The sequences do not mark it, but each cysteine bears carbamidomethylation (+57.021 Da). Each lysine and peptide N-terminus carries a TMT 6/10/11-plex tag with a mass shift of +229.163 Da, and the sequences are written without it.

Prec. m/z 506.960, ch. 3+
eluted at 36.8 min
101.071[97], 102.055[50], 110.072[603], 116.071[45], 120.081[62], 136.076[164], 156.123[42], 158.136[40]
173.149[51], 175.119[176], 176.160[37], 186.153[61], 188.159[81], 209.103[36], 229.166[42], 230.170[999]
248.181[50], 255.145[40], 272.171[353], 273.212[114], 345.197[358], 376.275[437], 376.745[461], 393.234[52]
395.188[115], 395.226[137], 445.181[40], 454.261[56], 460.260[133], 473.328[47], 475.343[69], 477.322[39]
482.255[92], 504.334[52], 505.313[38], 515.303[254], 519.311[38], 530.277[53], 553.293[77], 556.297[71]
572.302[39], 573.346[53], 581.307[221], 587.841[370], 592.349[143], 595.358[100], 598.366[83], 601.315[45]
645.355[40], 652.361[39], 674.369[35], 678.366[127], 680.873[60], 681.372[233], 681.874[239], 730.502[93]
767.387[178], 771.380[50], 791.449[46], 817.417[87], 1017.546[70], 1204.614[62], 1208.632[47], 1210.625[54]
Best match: DHAVDLIQK with a sodium ion in place of a proton (+21.982 Da) (unlocalised)
Estimated confidence: 90%
Observed mass: 1517.858 Da
Interpreted peaks: 101.071: imm Q, 110.072: imm H, 230.170: tag ion, 345.197: b1, 376.275: y1, 395.188: b5++, 445.181: internal-HAVD(na), 454.261: a2, 482.255: b2, 504.334: y2, 519.311: y7++, 553.293: b3, 572.302: b8++, 587.841: y8++, 652.361: b4, 730.502: y4

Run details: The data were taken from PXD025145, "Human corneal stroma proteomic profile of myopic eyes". The specimen is from Homo sapiens. Conditions of this sample: run type: fraction series; material: corneal stroma tissue (surgical lenticule); clinical group: myopia; tmt channels: low myopia (3 pools) and high myopia (3 pools); fraction: fraction 5. The digestion used trypsin. Recorded with HCD fragmentation (instrument: Q Exactive).